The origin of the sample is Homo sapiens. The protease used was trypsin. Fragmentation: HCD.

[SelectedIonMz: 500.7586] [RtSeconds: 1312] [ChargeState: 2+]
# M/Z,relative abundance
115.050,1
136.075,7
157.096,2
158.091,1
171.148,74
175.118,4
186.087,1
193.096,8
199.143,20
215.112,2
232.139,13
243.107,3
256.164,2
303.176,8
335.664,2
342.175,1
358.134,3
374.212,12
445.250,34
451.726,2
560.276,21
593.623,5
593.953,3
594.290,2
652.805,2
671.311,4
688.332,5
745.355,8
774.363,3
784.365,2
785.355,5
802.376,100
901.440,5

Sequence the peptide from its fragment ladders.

The precursor m/z of 500.7586 at charge 2+ translates to a neutral mass of 999.503 Da.

y series | from C-terminus | start H2O + H+ (19.018):
y1 175.118: +156.100 = R
y2 232.139: +57.021 = G
y3 303.176: +71.037 = A
y4 374.212: +71.036 = A
y5 445.250: +71.038 = A
y6 560.276: +115.026 = D
y7 688.332: +128.056 = Q
y8 745.355: +57.023 = G
y9 802.376: +57.021 = G
y10 901.440: +99.064 = V
From the final y ion to the full peptide (MH+): 99.07 = V

Series: b; read from: N-terminus; start: a proton (1.007):
b2 199.143: +198.136 = possibly V + V
b3 256.164: +57.021 = G

So the match is VVGGQDAAAGR, and its mass works out to 999.510 Da.

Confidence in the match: 99%
What each peak is: 802.376: y9, 171.148: a2, 445.250: y5, 560.276: y6, 199.143: b2, 232.139: y2, 374.212: y4, 745.355: y8, 303.176: y3, 688.332: y7, 901.440: y10, 785.355: y9-NH3, 175.118: y1, 671.311: y7-NH3, 243.107: internal-GGQ, 358.134: internal-GGQD, 256.164: b3, 335.664: y7-H2O++, 157.096: internal-VG, 784.365: y9-H2O, 215.112: y2-NH3, 158.091: y1-NH3, 186.087: internal-GQ, 115.050: internal-GG, 342.175: internal-VGGQ